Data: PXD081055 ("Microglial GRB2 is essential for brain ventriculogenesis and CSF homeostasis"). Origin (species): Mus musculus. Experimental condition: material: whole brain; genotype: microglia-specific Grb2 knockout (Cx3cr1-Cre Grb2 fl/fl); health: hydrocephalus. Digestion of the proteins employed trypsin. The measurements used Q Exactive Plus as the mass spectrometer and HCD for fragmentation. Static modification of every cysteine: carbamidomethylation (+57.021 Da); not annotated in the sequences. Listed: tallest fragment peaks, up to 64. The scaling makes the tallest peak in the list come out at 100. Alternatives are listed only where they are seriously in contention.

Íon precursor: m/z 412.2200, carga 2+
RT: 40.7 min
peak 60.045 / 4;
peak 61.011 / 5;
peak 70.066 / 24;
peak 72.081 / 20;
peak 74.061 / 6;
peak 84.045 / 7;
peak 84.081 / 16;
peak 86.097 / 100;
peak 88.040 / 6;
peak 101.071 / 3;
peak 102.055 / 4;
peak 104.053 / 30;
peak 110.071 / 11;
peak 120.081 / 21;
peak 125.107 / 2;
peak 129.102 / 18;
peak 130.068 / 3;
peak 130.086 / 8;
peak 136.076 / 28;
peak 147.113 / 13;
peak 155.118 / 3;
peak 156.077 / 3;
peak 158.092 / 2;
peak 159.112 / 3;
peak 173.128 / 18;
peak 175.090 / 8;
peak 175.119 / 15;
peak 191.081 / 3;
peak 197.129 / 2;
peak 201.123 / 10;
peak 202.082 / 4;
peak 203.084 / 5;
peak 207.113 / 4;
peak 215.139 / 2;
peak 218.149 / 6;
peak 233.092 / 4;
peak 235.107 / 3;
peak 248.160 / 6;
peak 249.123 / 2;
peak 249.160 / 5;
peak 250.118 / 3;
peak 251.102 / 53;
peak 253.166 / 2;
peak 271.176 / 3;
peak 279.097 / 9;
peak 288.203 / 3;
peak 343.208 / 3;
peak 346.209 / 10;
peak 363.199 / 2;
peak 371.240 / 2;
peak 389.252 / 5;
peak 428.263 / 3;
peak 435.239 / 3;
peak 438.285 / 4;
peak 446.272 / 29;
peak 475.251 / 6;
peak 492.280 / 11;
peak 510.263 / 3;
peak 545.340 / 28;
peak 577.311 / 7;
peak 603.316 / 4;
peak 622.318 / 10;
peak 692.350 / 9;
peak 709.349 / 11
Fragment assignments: y1 (175.119); y2 (288.203); y3 (389.252); y4 (446.272); y5 (545.340); b2 (279.097); y1-NH3 (158.092); y2-NH3 (271.176); y3-H2O (371.240); y4-H2O (428.263); a1 (88.040); a2 (251.102); int. TL-H2O (197.129); int. TL (215.139); imm(V) (72.081); imm(T) (74.061); imm(L/I) (86.097); imm(Y) (136.076)
Call: DYVGTLR
Match confidence: 99%
PTMs: none
Chemical formula: C36H58N10O12
Monoisotopic mass: 822.4236 Da
Precursor error: +2.3 ppm
Intensity explained: 48%
Backbone bonds with an ion: 5 of 6
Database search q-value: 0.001
From protein: Phosphatidylinositol 3,4,5-trisphosphate-dependent Rac exchanger 1 protein (Prex1, Q69ZK0)
Species: Mus musculus
Observed mass: 822.425 Da
Residues whose order the peaks leave open: D1-Y2